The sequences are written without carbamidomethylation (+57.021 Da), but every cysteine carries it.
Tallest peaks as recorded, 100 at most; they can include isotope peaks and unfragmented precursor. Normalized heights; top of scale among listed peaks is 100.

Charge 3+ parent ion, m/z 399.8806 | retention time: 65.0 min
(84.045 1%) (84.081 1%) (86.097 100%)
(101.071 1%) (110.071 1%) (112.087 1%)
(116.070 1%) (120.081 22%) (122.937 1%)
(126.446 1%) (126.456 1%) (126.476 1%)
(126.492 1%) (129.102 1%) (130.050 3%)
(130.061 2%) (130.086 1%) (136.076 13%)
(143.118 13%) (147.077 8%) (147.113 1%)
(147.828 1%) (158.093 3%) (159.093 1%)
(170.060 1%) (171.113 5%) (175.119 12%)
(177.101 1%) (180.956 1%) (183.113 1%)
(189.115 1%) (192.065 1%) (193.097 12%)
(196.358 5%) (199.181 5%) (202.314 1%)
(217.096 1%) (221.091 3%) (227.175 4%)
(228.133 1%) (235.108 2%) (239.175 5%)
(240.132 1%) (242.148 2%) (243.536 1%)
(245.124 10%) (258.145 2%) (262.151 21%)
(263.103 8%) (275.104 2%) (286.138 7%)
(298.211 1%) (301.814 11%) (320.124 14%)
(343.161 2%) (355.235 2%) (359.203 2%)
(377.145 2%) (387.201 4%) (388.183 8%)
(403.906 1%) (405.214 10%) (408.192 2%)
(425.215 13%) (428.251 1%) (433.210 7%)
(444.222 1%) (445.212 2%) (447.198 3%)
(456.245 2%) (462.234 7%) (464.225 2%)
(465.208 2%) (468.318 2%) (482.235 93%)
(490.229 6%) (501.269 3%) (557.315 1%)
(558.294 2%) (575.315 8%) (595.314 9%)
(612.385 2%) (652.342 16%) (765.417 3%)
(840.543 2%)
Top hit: FDGILGLGYSR, probability 0.99
Modified residues: none
Formula: C55H84N14O16
Precursor error: +0.8 ppm
Intensity explained: 77%
Bonds covered: 9 of 10
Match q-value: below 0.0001
Protein match: Peptidase A1 domain-containing protein (SMACR_03712, A0A8S8ZYK3)
Protein positions: 188-198
Taxon: Sordaria macrospora
Order taken from the database: F1-D2
Identified fragments:
- L/I immonium, 86.097
- R-NH3 immonium, 112.087
- F immonium, 120.081
- Y immonium, 136.076
- int. GI-CO, 143.118
- y1-NH3, 158.093
- int. GI, 171.113
- y1, 175.119
- int. GY-CO, 193.097
- int. IL-CO, 199.181
- int. GY, 221.091
- int. IL, 227.175
- int. GLG, 228.133
- a2, 235.108
- y2-NH3, 245.124
- y2, 262.151
- b2, 263.103
- int. DGI, 286.138
- b3, 320.124
- a4, 405.214
- y3-NH3, 408.192
- y3, 425.215
- b4, 433.210
- y4-H2O, 464.225
- y4-NH3, 465.208
- y4, 482.235
- y5, 595.314
- y6, 652.342
- y7, 765.417

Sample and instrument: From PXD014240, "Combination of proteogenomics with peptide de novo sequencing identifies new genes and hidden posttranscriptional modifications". Sample source (organism): Sordaria macrospora. The sample: strain: R19027 (wild type); genotype: wild type; genome: PRJNA391581; material: mycelium; time: 7 days; medium: BMM liquid medium; method: trypsin digestion, pH 8. Digest: trypsin.